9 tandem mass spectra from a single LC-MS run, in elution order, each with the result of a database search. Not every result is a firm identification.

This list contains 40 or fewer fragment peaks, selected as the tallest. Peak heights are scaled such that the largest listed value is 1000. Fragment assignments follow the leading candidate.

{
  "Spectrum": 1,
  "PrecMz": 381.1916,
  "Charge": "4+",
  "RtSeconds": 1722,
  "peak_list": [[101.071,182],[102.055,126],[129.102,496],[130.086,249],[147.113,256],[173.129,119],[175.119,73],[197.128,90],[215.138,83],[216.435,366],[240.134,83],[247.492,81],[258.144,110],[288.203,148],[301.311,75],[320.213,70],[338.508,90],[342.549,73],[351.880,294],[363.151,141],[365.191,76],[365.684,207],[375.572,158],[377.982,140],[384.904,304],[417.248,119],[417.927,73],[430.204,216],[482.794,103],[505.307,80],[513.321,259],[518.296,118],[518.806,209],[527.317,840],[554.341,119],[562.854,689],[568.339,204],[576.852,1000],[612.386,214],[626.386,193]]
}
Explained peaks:
102.06: immonium E
175.12: y1
288.20: y2
365.19: precursor-CH4SO 4+
365.68: b6 2+
417.25: y3
430.20: b7 2+
Candidates:
- RSRNTDEM[Oxidation]VELR 0.90
Modifications: oxidation on M8
Intensity explained: 11%

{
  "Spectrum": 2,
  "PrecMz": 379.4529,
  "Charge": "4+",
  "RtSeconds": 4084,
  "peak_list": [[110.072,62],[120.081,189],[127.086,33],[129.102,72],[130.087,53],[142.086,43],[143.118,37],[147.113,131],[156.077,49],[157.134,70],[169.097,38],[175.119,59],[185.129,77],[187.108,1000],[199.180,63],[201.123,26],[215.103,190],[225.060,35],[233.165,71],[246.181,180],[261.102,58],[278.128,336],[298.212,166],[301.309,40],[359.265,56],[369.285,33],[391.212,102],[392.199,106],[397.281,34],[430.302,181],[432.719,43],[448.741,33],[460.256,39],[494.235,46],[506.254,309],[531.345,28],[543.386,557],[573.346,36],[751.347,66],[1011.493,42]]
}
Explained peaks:
110.07: immonium H
120.08: immonium F
175.12: y1
233.17: a2
261.10: y2-NH3
278.13: y2
391.21: y3
392.20: b6 2+
448.74: b7 2+
506.25: b8 2+
1011.49: b8
Candidates:
- FLNRHDLDLICR 0.99
Modifications: none
Intensity explained: 29%

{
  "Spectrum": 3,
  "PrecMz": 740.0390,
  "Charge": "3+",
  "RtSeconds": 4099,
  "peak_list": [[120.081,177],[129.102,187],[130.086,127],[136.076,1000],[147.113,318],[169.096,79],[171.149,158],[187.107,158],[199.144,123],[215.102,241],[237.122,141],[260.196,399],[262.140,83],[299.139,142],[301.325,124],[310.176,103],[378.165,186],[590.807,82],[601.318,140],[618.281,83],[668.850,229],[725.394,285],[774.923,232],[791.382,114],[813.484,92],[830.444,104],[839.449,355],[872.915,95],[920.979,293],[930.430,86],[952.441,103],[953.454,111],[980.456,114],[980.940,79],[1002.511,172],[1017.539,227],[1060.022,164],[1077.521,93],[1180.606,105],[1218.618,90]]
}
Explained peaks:
129.10: y1-H2O
130.09: y1-NH3
136.08: immonium Y
147.11: y1
187.11: a2
215.10: b2
260.20: y2
378.17: b3
590.81: y10 2+
601.32: y5
668.85: y12 2+
725.39: y13 2+
774.92: y14 2+
830.44: y15-H2O 2+
839.45: y15 2+
920.98: y16 2+
1002.51: y17 2+
1060.02: y18 2+
1180.61: y10
Candidates:
- VDYYEVLGVQRHASPEDIK 0.90
Modifications: none
Intensity explained: 66%

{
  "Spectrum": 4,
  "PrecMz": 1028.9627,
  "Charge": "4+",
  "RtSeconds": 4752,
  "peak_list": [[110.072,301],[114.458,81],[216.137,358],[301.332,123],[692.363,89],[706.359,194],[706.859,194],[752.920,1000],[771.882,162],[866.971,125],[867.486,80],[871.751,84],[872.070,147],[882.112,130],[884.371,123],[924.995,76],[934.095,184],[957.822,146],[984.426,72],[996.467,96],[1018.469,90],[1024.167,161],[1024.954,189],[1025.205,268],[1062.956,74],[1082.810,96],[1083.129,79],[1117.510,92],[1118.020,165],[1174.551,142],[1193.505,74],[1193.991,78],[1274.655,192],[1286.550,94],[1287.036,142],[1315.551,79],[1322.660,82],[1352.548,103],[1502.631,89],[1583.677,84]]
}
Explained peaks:
110.07: immonium H
706.36: b13 2+
706.86: b13 2+ iso1
771.88: b14 2+
884.37: y16 2+
984.43: y9
1274.66: b12
1315.55: y12
Candidates:
- TGTLTQNRMTVAHMWFDNQIHEADTTEDQSGTSFDK 0.60
- none of these 0.40

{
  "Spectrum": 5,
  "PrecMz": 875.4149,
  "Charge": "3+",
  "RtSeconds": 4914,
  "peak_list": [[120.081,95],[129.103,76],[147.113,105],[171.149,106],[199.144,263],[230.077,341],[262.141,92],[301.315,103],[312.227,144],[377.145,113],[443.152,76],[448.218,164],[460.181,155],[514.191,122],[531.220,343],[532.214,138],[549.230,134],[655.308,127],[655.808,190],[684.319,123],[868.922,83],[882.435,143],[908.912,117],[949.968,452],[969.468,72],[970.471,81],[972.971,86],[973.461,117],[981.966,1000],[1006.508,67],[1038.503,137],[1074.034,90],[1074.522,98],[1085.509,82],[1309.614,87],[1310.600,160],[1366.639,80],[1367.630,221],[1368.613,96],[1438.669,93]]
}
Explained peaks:
120.08: immonium F
129.10: y1-H2O
147.11: y1
230.08: b2
262.14: y2
377.15: b3
448.22: y3
460.18: b4-H2O
531.22: b5-H2O
532.21: b5-NH3
549.23: b5
868.92: y15 2+
949.97: y17-CH4SO 2+
972.97: y17-H2O 2+
973.46: y17-NH3 2+
981.97: y17 2+
1006.51: y18-CH4SO 2+
1038.50: y18 2+
1074.03: y19 2+
Candidates:
- DNFTAIPEGTNGVEERM[Oxidation]SVIWDK 0.90
Modifications: oxidation on M17
Intensity explained: 59%

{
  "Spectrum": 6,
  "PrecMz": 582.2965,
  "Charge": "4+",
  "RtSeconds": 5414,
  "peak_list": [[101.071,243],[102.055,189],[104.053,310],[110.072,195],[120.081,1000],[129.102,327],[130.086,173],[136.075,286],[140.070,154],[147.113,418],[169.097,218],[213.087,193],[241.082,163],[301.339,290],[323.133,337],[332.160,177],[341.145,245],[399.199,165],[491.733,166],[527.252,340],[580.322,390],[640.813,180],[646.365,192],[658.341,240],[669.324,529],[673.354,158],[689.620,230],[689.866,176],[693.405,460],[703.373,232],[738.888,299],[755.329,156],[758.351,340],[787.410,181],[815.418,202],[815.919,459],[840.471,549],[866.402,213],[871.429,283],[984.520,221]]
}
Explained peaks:
101.07: a1
102.06: immonium E
104.05: immonium M
120.08: immonium F
129.10: y1-H2O
130.09: y1-NH3
136.08: immonium Y
147.11: y1
241.08: b2-NH3
491.73: b9-H2O 2+
527.25: b10-H2O 2+
580.32: y4
640.81: b12-H2O 2+
669.32: b13-H2O 2+
693.41: y5
755.33: b7-NH3
840.47: y6
Candidates:
- QESAERAIDALNGMFLNYRK 0.60
- none of these 0.40
Probable co-eluting peptide: ETQAPAYLIDLMHDK, charge 3, m/z 582.29; its peaks: y3 399.20, y6 758.35, y7 871.43, y8 984.52

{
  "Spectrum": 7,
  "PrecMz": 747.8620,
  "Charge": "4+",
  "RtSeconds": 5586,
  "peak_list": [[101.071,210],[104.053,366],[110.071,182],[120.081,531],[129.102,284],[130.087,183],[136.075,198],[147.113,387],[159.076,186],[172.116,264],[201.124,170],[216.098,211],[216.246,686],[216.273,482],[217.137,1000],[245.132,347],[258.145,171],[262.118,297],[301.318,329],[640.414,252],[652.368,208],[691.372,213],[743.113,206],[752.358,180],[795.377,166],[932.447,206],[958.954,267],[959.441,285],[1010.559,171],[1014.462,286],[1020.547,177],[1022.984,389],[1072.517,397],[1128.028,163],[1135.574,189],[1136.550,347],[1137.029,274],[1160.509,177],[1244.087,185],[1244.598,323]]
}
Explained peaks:
101.07: immonium Q
104.05: immonium M
110.07: immonium H
129.10: y1-H2O
130.09: y1-NH3
136.08: immonium Y
147.11: y1
159.08: internal SA
201.12: internal LS
216.10: internal SQ
217.14: a2
245.13: b2
258.15: internal SAV
958.95: y16 2+
1014.46: y17-NH3 2+
1022.98: y17 2+
1072.52: y18 2+
1128.03: y19-NH3 2+
1136.55: y19 2+
1244.09: y21 2+
1244.60: y21 2+ iso1
Candidates:
- MLSAVSQQVQCIQEALREHSNPNYDK 0.90
Modifications: none
Intensity explained: 54%

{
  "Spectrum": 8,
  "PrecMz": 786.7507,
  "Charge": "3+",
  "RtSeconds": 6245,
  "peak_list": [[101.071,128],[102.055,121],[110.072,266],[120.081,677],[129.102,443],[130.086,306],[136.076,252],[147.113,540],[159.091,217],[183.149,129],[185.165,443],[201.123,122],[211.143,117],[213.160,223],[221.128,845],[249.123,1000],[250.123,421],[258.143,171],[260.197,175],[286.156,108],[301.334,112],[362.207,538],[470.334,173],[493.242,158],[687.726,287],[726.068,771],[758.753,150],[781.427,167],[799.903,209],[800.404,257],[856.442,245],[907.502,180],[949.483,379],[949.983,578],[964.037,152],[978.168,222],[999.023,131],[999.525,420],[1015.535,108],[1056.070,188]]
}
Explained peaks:
101.07: immonium Q
102.06: immonium E
110.07: immonium H
120.08: immonium F
129.10: y1-H2O
130.09: y1-NH3
147.11: y1
159.09: immonium W
185.17: internal LV-CO
201.12: internal IS
213.16: internal LV
221.13: a2
249.12: b2
258.14: y2-NH3
286.16: internal VW
362.21: b3
493.24: y4
799.90: y13 2+
800.40: y13 2+ iso1
856.44: y14 2+
949.48: y15 2+
949.98: y15 2+ iso1
999.02: y16 2+
Candidates:
- TFLVWINEEDHLRVISMQK 0.90
Modifications: none
Intensity explained: 67%

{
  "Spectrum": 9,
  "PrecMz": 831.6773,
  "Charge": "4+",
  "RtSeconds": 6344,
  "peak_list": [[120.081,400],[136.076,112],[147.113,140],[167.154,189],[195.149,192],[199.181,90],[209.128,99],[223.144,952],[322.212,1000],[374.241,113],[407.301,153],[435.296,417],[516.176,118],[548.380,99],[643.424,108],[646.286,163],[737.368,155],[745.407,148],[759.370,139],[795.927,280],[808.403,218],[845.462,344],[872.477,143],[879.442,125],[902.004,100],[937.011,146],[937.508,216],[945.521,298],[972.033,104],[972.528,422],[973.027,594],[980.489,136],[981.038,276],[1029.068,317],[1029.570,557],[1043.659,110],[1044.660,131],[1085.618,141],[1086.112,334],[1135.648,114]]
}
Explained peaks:
120.08: immonium F
147.11: y1
374.24: y3
516.18: b5-NH3
646.29: b6
745.41: y13 2+
759.37: b7
795.93: y14 2+
845.46: y15 2+
902.00: y16 2+
937.01: y17-NH3 2+
937.51: y17-NH3 2+ iso1
945.52: y17 2+
972.03: y18-H2O 2+
972.53: y18-NH3 2+
973.03: y18-NH3 2+ iso1
981.04: y18 2+
Candidates:
- QAADM[Oxidation]ILLDDNFASIVTGVEEGRLIFDNLK 0.90
Modifications: oxidation on M5
Intensity explained: 40%
Probable co-eluting peptide: LCYVALDFEQEMATAASSSSLEK, charge 3, m/z 831.72; its peaks: y7 737.37, y8 808.40, y9 879.44, y10 980.49

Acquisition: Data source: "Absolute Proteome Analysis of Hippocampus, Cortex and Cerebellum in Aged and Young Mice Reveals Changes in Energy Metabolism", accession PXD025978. Taxonomy: Mus musculus. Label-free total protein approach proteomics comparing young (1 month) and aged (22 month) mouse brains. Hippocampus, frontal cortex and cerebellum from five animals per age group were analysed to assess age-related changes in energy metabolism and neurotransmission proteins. Cleaved with trypsin. The fragmentation method was HCD, and the measurements were made on Q Exactive HF.